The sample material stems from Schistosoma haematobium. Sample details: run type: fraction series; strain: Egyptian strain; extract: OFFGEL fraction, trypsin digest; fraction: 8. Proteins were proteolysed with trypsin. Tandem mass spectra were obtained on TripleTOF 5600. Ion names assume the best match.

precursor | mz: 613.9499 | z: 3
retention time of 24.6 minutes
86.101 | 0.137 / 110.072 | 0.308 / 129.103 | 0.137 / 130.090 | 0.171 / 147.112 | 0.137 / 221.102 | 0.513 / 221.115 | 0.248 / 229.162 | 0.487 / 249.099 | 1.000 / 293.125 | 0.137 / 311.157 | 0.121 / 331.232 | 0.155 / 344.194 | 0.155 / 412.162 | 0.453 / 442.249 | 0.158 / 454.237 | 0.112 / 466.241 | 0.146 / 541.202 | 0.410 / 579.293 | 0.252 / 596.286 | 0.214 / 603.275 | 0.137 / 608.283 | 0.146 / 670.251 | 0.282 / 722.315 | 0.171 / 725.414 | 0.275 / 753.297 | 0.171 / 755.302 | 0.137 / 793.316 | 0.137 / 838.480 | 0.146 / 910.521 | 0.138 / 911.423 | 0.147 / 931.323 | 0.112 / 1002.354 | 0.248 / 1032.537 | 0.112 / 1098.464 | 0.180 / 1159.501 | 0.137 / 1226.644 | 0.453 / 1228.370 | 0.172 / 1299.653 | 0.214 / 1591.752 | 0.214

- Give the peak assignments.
  110.072 = immonium H, 129.103 = y1-H2O, 147.112 = y1, 221.102 = a2, 249.099 = b2, 331.232 = y3, 412.162 = b3, 541.202 = b4, 608.283 = parent-NH3+++, 670.251 = b5, 753.297 = b6-H2O, 755.302 = b12++, 838.480 = y7, 931.323 = b7, 1002.354 = b8, 1299.653 = y11, 1591.752 = y13

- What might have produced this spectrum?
  [-17.0265]-QHYEETC[+57.0215]ALHEQALK (99%)

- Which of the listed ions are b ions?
  b2, b3, b4, b5, b7, b8 and b12.

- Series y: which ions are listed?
  y1, y3, y7, y11 and y13.

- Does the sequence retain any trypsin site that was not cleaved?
  Count: 0.